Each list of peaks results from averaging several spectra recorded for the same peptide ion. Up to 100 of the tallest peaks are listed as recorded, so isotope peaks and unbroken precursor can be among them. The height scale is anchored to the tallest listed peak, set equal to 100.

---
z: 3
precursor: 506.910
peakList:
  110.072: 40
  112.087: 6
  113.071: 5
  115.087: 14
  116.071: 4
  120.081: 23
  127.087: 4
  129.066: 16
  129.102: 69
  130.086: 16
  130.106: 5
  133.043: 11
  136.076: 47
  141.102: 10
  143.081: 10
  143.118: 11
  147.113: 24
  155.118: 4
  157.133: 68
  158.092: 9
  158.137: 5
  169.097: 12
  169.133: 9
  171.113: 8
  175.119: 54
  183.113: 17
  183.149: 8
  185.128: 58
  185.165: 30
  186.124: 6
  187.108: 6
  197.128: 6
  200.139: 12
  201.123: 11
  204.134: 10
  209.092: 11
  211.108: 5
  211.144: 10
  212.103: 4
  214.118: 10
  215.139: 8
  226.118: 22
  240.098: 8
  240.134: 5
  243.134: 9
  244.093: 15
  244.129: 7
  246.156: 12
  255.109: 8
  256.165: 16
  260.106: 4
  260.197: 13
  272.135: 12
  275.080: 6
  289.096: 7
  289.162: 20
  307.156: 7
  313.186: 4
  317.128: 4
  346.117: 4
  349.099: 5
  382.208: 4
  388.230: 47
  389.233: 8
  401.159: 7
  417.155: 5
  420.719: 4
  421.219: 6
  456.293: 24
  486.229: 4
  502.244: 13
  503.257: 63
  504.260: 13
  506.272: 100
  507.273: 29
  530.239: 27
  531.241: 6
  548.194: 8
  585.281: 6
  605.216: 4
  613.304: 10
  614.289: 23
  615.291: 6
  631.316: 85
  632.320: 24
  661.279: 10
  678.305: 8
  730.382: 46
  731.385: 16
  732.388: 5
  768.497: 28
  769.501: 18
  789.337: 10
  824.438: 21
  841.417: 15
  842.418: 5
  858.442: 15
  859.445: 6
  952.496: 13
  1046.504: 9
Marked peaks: 175.119 -> y1 +R, 289.162 -> y2 +N, 388.230 -> y3 +V, 503.257 -> y4 +D, 631.316 -> y5 +Q, 730.382 -> y6 +V, 858.442 -> y7 +Q, 1046.504 -> y9 +GM, 185.128 -> b2 +IA, 256.165 -> b3 +A, 313.186 -> b4 +G, 530.239 -> b6 +C(+57.02)G, 661.279 -> b7 +M, 789.337 -> b8 +Q, 158.092 -> y1-NH3, 272.135 -> y2-NH3, 486.229 -> y4-NH3, 613.304 -> y5-H2O, 614.289 -> y5-NH3, 307.156 -> y5-H2O²⁺, 841.417 -> y7-NH3, 420.719 -> y7-H2O²⁺, 157.133 -> a2, 502.244 -> a6, 115.087 -> internal-AA-CO, 129.066 -> internal-AG, 143.081 -> internal-AA, 186.124 -> internal-VN-CO, 214.118 -> internal-VN, 244.093 -> internal-QD, 260.106 -> internal-MQ, 275.080 -> internal-GC(+57.02)G, 289.096 -> internal-AGC(+57.02), 317.128 -> internal-GMQ, 346.117 -> internal-AGC(+57.02)G, 349.099 -> internal-C(+57.02)GM, 112.087 -> immonium R-NH3, 133.043 -> immonium C(cam), 158.137 -> a2 13C, 389.233 -> y3 13C, 504.260 -> y4 13C, 531.241 -> b6 13C, 615.291 -> y5-NH3 13C, 632.320 -> y5 13C, 731.385 -> y6 13C, 732.388 -> y6 13C2, 842.418 -> y7-NH3 13C, 859.445 -> y7 13C
Best hit: IAAGC(+57.02)GMQVQDVNR (99%)
Backbone bonds with an ion: 12 of 13; Protein: Signal recognition particle protein (ffh, P0AGD7); Protein positions: 402-415

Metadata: Material from Escherichia coli was analysed. Fragmentation | HCD.